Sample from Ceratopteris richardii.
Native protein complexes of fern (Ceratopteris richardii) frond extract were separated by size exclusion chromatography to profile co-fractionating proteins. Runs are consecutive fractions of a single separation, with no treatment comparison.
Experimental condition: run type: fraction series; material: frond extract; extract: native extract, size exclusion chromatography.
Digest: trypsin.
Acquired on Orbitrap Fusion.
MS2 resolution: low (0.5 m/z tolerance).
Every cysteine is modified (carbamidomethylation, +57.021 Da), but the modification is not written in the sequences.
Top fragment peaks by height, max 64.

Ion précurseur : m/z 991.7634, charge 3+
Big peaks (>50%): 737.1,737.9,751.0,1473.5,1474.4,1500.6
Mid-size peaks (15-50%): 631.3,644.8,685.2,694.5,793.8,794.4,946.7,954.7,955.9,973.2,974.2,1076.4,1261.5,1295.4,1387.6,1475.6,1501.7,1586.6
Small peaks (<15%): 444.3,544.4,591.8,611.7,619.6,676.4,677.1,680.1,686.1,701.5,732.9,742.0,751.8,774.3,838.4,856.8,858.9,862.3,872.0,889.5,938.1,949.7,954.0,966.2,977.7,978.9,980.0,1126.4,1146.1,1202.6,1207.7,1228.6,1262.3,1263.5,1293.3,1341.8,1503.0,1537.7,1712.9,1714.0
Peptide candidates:
1) ASTEDDRPSAEEVLPDPSDEGEQENEK [0.90]
Molecular formula: C119H185N33O56
Monoisotopic mass: 2972.2643 Da
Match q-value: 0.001
From protein: Peptidase M50 domain-containing protein (KP509_26G054600, A0A8T2RL19)
Position in protein: 75-101
Taxon: Ceratopteris richardii
Cleavage: one end was not made by the enzyme
Stretches of unproven order: A1-E4, D5-E12, P15-D16, P17-K27
Assignments: 631.3 [y11^2+]; 644.8 [b12^2+]; 685.2 [b13-18^2+]; 694.5 [b13^2+]; 737.1 [y13^2+]; 742.0 [b14-18^2+]; 751.0 [b14^2+]; 793.8 [y14^2+]; 1261.5 [y11]; 1262.3 [y11 iso1]; 1293.3 [y23^2+]; 1387.6 [b13]; 1473.5 [y13]; 1474.4 [y13 iso1]; 1500.6 [b14]; 1501.7 [b14 iso1]; 1586.6 [y14]; 1712.9 [b16]; 1714.0 [b16 iso1]